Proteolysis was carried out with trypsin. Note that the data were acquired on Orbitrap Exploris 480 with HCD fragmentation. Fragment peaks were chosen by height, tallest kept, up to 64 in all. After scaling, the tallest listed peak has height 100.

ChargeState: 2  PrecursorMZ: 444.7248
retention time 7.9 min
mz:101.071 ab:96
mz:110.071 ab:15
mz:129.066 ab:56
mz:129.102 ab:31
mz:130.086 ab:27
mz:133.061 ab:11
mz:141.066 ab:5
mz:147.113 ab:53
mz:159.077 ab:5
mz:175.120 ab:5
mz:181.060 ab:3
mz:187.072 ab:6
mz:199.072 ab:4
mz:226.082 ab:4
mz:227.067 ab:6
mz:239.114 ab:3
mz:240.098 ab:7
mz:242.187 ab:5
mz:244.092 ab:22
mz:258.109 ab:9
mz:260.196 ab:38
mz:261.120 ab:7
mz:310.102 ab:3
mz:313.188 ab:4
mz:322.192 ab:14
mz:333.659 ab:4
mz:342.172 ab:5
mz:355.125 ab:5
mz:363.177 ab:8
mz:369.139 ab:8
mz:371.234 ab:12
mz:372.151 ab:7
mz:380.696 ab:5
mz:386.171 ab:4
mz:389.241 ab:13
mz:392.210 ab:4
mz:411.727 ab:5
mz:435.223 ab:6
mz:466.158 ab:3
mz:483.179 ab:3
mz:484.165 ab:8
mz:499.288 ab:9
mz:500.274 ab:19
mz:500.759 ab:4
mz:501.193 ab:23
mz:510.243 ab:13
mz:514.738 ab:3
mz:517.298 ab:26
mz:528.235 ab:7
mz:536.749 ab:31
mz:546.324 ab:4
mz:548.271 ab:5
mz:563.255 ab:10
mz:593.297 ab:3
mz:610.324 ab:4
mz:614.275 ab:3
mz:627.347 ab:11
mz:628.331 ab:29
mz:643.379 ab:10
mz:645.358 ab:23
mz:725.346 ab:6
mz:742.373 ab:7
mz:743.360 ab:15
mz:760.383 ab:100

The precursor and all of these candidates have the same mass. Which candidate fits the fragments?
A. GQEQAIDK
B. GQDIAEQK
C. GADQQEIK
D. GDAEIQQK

Result: C, GADQQEIK. Matched b and y fragment ions: 1 for A, 2 for B, 10 for C and 4 for D.

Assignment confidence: 99%
Peak labels: {"y1": 147.11, "y2": 260.20, "y3": 389.24, "y4": 517.30, "y5": 645.36, "y6": 760.38, "y6^2+": 380.70, "b2": 129.07, "b3": 244.09, "b4": 372.15, "y1-H2O": 129.10, "y1-NH3": 130.09, "y2-H2O": 242.19, "y4-H2O": 499.29, "y4-NH3": 500.27, "y5-H2O": 627.35, "y5-NH3": 628.33, "y6-H2O": 742.37, "y6-NH3": 743.36, "b3-H2O": 226.08, "b4-NH3": 355.13, "b5-NH3": 483.18, "a2": 101.07, "int AD-CO": 159.08, "int AD": 187.07, "int QE-H2O": 240.10, "int QE": 258.11, "int DQQE": 501.19}